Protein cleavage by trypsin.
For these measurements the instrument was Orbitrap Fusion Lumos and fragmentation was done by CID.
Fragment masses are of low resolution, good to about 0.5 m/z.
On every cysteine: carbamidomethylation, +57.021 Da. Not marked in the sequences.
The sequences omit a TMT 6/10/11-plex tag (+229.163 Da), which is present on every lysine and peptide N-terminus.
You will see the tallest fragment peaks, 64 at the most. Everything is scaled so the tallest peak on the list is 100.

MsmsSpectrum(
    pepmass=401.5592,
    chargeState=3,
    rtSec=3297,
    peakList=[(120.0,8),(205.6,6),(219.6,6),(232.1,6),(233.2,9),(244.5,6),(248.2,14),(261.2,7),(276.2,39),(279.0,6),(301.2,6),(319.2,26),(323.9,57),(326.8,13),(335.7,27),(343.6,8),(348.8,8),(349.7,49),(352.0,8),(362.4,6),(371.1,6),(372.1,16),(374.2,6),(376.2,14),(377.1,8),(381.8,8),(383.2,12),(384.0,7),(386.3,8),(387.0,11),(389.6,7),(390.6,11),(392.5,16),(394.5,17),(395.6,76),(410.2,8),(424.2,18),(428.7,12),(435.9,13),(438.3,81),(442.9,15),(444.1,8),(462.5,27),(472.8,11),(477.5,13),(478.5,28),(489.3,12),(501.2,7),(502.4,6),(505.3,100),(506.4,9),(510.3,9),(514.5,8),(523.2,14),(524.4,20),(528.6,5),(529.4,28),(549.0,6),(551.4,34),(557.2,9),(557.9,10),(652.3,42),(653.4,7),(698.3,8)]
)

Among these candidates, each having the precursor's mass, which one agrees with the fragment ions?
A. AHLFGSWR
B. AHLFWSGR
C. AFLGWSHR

(B)

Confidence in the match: 0.99
Identified fragments: 120.0 = immonium F, 232.1 = y2, 276.2 = b3^2, 301.2 = b1, 319.2 = y3, 326.8 = y5^2, 349.7 = b4^2, 383.2 = y6^2, 395.6 = parent-18^3, 410.2 = a2, 438.3 = b2, 442.9 = b5^2 or y7-18^2, 477.5 = b6-18^2, 505.3 = y4, 506.4 = y4+i, 551.4 = b3, 652.3 = y5, 653.4 = y5+i, 698.3 = b4